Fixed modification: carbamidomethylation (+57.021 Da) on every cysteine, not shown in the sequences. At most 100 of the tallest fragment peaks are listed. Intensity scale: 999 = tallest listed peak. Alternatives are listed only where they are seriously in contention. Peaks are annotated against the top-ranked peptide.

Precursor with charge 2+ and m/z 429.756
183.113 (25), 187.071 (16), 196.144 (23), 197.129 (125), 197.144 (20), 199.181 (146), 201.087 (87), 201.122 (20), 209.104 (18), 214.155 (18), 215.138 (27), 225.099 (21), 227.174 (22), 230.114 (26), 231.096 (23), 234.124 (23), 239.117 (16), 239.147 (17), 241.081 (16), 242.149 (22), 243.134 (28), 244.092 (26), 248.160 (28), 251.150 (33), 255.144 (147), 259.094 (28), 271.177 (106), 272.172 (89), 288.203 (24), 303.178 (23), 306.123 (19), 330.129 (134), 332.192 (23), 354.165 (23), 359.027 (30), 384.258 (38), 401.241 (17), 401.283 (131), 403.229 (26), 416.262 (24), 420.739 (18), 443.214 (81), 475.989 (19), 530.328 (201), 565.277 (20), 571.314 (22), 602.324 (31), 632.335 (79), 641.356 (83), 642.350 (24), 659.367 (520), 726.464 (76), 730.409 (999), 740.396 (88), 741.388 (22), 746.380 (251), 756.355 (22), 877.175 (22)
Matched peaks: 288.203 y2+ +IR | 401.283 y3+ +L | 530.328 y4+ +E | 659.367 y5+ +E | 730.409 y6+ +A | 571.314 b5+ | 271.177 y2-NH3+ | 384.258 y3-NH3+ | 641.356 y5-H2O+ | 642.350 y5-NH3+ | 183.113 b2-NH3+ | 199.181 internal-LI-CO | 201.087 internal-AE | 215.138 internal-EL-CO | 227.174 internal-LI | 231.096 internal-EE-CO | 241.081 internal-EE-H2O | 243.134 internal-EL | 259.094 internal-EE | 330.129 internal-AEE | 443.214 internal-AEEL
Leading candidate: KAEELIR (0.99)
Modifications: none | Chemical formula: C37H67N11O12 | Bonds covered: 5 of 6 | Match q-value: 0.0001 | Protein: Dynein heavy chain (LMXM_28_0610, E9AZM2) | Observed mass: 857.497 Da | Order taken from the database: I6-R7

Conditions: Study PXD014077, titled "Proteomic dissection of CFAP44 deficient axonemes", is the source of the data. The sample was taken from Leishmania mexicana MHOM/GT/2001/U1103. The peptides come from proteins digested with trypsin. Precursors were fragmented using HCD; instrument: Q Exactive.